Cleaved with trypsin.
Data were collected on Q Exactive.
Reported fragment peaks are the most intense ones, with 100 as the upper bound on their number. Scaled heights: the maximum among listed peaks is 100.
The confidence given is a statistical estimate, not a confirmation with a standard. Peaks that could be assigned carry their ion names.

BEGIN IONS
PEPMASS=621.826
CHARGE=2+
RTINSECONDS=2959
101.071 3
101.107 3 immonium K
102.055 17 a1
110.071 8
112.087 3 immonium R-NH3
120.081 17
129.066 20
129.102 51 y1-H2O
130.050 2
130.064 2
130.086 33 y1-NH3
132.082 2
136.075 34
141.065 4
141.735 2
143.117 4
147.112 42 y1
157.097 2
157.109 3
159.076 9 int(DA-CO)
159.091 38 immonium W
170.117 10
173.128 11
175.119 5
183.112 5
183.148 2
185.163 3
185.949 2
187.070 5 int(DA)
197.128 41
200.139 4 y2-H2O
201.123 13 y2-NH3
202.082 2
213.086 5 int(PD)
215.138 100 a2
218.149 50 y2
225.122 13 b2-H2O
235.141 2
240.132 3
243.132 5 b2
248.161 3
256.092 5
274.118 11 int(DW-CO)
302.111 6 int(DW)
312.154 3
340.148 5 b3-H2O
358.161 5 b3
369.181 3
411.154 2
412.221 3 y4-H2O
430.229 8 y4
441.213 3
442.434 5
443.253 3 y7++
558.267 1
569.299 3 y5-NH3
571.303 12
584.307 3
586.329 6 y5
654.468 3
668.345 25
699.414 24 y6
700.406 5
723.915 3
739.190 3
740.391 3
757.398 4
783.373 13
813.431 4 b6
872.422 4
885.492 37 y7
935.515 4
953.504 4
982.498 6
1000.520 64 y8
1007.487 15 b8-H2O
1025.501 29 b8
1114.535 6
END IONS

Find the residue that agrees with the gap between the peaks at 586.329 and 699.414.
The match is leucine or isoleucine (L/I): gap 113.085, residue mass 113.084.

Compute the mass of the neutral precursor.
The m/z less the proton mass (1.00728), all multiplied by 2, is 1241.637 Da.

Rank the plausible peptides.
EIDWLRPDAK
Confidence: 0.99

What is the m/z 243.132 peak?
That's b2 at m/z 243.132, in other words the first 2 residues (EI), charge 1+.

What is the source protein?
S-adenosylmethionine synthase (metK, A0AA87NRU6, Treponema medium), residues 162 to 171.